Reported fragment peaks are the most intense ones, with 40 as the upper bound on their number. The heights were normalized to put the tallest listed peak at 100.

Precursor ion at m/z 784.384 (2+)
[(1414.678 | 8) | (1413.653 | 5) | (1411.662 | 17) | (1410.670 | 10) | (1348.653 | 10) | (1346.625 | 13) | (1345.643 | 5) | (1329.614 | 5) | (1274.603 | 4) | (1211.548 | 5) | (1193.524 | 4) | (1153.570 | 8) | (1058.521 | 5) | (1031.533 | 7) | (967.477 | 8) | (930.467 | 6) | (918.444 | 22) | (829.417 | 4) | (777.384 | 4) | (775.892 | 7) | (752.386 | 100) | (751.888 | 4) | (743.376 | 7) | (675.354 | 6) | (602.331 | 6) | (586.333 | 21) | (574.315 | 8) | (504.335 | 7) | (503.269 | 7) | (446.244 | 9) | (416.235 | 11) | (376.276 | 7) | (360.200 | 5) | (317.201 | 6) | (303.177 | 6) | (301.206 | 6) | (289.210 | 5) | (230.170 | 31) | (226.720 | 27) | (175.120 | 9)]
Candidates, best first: {"[+229.1629]-SEQTAGDLSM[+15.9949]AGR": 0.90}
Molecular formula: C59[13C]4H107N18[15N]O25S
Calculated monoisotopic mass: 1566.7511 Da
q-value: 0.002
Measured neutral mass: 1566.753 Da
Order not shown by the fragments: A5-D7, S9-M10, A11-G12
Interpreted peaks: y1+ (175.12) | y3+ (303.18) | b1+ (317.20) | b2+ (446.24) | b3+ (574.32) | b4+ (675.35) | b7+ (918.44) | b8+ (1031.53) | y6-CH4SO+ (586.33) | y9-CH4SO+ (829.42) | y10-CH4SO+ (930.47) | y11-CH4SO+ (1058.52) | a1+ (289.21) | parent-CH4SO++ (752.39) | parent-NH3++ (775.89) | tag ion (230.17)

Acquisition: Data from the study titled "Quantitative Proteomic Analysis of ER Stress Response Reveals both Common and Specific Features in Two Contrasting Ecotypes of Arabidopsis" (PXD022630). Taxon: Arabidopsis thaliana. The sample: material: whole seedlings. Cleavage enzyme: trypsin. Measured on Q Exactive (HCD).